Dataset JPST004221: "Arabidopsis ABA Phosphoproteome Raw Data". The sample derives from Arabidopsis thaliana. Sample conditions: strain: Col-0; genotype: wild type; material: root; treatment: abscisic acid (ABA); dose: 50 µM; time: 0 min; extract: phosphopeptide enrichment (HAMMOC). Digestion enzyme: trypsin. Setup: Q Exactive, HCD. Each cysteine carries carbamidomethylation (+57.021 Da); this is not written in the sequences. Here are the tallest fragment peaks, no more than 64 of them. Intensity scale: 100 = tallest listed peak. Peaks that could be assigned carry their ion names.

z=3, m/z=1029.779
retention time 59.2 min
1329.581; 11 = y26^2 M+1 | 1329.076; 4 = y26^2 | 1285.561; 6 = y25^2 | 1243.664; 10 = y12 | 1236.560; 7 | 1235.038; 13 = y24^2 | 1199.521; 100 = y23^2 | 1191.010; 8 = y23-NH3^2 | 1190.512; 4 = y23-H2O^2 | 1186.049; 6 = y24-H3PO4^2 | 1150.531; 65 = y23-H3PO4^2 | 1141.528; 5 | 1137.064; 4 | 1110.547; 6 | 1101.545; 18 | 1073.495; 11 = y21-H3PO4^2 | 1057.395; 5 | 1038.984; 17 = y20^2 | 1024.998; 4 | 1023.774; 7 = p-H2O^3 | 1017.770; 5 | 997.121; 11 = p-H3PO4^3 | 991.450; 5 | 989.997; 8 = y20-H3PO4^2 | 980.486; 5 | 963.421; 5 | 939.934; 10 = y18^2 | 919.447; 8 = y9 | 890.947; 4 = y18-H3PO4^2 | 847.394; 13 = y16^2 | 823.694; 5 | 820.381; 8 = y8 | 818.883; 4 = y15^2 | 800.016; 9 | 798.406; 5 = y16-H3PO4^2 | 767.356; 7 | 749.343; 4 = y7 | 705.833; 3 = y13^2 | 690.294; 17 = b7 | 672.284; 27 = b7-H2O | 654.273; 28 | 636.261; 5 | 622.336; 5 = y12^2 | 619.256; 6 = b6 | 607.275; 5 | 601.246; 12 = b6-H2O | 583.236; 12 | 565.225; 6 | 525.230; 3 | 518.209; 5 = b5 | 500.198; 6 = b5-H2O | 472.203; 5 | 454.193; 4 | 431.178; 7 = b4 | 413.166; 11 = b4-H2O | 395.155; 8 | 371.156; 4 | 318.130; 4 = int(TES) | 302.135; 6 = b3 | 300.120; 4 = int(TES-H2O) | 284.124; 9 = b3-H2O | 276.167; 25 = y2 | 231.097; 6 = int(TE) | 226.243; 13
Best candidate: EATESTAPGS[+79.9663]PTGQGPES[+79.9663]PKVVAAASEDTR, confident, 99%
Mods: phosphorylation on S10 and phosphorylation on S18
Elemental formula: C120H197N35O56P2
Calculated monoisotopic mass: 3086.3119 Da
Explained intensity: 73%
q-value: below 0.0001
Measured neutral mass: 3086.315 Da